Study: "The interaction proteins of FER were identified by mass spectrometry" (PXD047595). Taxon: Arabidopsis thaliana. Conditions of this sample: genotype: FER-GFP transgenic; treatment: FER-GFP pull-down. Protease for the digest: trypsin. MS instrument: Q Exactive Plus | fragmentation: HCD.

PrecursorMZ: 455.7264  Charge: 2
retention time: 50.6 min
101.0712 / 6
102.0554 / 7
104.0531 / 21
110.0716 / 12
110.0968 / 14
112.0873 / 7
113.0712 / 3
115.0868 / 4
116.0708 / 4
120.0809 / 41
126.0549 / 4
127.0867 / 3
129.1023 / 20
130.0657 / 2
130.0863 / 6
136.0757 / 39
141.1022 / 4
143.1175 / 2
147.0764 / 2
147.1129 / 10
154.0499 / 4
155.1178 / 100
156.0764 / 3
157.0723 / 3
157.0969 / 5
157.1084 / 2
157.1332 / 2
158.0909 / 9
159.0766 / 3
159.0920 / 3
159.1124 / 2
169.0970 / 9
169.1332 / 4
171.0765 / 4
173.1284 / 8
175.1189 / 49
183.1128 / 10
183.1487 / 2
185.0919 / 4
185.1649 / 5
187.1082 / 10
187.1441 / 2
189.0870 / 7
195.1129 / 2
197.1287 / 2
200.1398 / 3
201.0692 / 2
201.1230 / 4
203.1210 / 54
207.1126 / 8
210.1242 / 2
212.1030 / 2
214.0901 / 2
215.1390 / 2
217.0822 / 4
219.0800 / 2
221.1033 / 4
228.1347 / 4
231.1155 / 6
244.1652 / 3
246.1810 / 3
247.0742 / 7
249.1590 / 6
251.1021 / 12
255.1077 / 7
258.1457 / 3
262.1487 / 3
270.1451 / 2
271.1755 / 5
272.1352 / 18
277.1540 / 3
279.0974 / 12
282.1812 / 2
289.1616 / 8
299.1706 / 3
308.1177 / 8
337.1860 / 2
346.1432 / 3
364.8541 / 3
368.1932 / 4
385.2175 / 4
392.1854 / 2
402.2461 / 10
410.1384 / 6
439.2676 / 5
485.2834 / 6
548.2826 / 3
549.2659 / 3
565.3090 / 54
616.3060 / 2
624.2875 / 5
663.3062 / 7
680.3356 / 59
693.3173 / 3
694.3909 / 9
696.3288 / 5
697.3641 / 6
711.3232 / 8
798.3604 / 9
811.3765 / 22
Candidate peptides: {"VMDYINR": "very strong"}
Chemical formula: C39H63N11O12S; Calculated mass: 909.4378 Da; Precursor mass error: +0.4 ppm; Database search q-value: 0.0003; Precursor neutral mass: 909.438 Da; Order not fixed by the main ion series: none
What each peak is: 104.0531 -> immonium M, 112.0873 -> immonium R-NH3, 136.0757 -> immonium Y, 157.1084 -> y1-H2O, 158.0909 -> y1-NH3, 159.0920 -> y1-NH3 iso1, 175.1189 -> y1, 203.1210 -> a2, 231.1155 -> b2, 272.1352 -> y2-NH3, 289.1616 -> y2, 346.1432 -> b3, 385.2175 -> y3-NH3, 402.2461 -> y3, 410.1384 -> internal MDY, 548.2826 -> y4-NH3, 565.3090 -> y4, 663.3062 -> y5-NH3, 680.3356 -> y5, 811.3765 -> y6